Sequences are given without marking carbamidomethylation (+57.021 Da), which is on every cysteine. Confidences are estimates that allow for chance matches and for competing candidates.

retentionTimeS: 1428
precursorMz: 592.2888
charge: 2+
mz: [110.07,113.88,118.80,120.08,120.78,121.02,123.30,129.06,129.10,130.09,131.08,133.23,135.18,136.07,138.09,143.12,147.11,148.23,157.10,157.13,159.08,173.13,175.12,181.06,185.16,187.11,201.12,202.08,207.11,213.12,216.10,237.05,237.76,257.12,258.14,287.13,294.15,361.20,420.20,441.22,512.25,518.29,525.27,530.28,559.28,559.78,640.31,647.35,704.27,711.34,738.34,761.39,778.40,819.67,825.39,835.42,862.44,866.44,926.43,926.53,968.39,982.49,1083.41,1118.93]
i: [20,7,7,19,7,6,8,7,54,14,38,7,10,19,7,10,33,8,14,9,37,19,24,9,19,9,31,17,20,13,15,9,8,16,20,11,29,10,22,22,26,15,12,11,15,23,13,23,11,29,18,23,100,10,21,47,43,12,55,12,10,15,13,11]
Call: SAVTNAQAFM[+15.9949]K 0.99
Elemental formula: C50H82N14O17S | Monoisotopic mass: 1182.5703 Da | Precursor error: -6.1 ppm | Cleavages seen: 9 of 10 | Species: Flavobacterium johnsoniae
Peaks accounted for:
147.11  y(1)
294.15  y(2)
441.22  y(3)
512.25  y(4)
640.31  y(5)
711.34  y(6)
825.39  y(7)
926.43  y(8)
159.08  b(2)
258.14  b(3)
129.10  y(1)-H2O
130.09  y(1)-NH3
647.35  y(6)-CH4SO
761.39  y(7)-CH4SO
862.44  y(8)-CH4SO
131.08  a(2)
287.13  internal TNA
120.08  imm(F)

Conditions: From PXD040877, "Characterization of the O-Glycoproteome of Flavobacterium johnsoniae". The sample under study is from Flavobacterium johnsoniae UW101. Sample details: strain: UW101; material: soluble fraction; extract: SDS-PAGE gel bands, trypsin digest. Digested with trypsin. Note that the instrument was Orbitrap Fusion Lumos.